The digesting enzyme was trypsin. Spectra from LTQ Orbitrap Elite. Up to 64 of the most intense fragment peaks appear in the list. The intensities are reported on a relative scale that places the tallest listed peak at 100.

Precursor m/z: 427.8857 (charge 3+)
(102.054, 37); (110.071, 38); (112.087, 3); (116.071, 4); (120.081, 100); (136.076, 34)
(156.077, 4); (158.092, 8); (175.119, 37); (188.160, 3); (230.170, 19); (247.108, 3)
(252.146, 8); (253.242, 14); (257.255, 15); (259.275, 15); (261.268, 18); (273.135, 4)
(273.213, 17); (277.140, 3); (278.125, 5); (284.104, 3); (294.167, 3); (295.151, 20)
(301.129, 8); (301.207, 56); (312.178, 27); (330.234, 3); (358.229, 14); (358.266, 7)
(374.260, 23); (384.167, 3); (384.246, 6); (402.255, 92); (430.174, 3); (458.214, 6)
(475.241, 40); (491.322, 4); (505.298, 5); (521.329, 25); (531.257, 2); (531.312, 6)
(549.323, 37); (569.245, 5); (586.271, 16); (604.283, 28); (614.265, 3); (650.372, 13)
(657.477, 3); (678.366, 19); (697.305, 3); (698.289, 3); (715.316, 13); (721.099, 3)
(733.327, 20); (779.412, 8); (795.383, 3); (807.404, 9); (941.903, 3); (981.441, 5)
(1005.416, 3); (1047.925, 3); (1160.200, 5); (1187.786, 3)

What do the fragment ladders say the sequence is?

Precursor neutral mass is 1280.635 Da (m/z 427.8857, charge state 3+).

y series | from C-terminus | start H2O + H+ (19.018):
y1 175.119: +156.101 = R
y2 312.178: +137.059 = H
y3 475.241: +163.063 = Y
y4 604.283: +129.042 = E
y5 733.327: +129.044 = E
y7 981.441: +248.114 = a gap (could be F + T, in either order)
Step from the final y ion to the whole peptide (MH+): 300.20 = A with the terminal +229.16

b series read N-terminus first; origin at a proton (1.007):
b1 301.207: +300.200 = A with the terminal +229.16
b2 402.255: +101.048 = T
b3 549.323: +147.068 = F
b4 678.366: +129.043 = E
b5 807.404: +129.038 = E
Interval from the last b ion to the full peptide (MH+ less H2O): 456.23 = an unassigned stretch

Assigned peptide [TMT6plex]-ATFEEYHR, theoretical mass 1280.635 Da.

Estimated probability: 99%
What each peak is:
  102.05 Imm-E
  110.07 Imm-H
  112.09 Imm-R-NH3
  120.08 Imm-F
  136.08 Imm-Y
  158.09 y1-NH3
  175.12 y1
  230.17 cleaved tag
  273.14 YH-CO internal
  273.21 a1
  294.17 y2-H2O
  295.15 y2-NH3
  301.13 YH internal
  301.21 b1
  312.18 y2
  374.26 a2
  384.25 b2-H2O
  402.26 b2
  430.17 EYH internal
  458.21 y3-NH3
  475.24 y3
  521.33 a3
  531.31 b3-H2O
  549.32 b3
  586.27 y4-H2O
  604.28 y4
  650.37 a4
  678.37 b4
  715.32 y5-H2O
  733.33 y5
  779.41 a5
  807.40 b5
  981.44 y7